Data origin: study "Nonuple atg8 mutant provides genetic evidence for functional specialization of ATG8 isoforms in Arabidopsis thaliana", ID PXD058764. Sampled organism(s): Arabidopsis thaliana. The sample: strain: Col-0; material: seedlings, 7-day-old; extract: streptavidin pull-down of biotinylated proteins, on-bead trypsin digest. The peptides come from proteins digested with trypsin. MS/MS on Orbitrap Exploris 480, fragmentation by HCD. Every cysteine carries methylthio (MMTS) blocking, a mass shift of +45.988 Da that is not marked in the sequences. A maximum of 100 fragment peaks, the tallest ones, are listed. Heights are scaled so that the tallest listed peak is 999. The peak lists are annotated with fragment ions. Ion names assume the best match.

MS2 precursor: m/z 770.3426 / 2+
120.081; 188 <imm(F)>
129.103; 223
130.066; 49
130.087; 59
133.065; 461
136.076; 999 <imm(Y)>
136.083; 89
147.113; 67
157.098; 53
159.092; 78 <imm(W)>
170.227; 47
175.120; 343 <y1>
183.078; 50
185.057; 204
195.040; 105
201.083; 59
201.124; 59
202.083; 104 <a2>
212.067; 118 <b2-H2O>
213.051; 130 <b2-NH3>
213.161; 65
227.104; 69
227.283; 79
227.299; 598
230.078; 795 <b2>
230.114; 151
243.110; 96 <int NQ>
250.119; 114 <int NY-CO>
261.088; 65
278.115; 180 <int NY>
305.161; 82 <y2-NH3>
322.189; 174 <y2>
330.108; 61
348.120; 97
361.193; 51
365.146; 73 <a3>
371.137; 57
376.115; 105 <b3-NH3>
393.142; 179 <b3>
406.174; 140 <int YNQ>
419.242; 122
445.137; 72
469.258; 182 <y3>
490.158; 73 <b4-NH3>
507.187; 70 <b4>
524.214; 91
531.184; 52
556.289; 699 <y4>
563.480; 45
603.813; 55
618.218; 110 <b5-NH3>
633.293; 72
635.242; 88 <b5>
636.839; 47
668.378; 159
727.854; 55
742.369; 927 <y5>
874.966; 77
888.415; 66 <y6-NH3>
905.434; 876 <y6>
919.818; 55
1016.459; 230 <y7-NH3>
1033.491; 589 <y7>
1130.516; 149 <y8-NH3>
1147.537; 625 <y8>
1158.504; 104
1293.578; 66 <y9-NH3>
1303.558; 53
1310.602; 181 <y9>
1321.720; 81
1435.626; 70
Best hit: DNYNQYWSFFR
Assignment confidence: highly likely
Elemental formula: C73H90N18O20
Precursor mass error: +8.3 ppm
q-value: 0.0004
Protein match: 24-methylenesterol C-methyltransferase 3 (SMT3, Q94JS4)
Observed mass: 1538.671 Da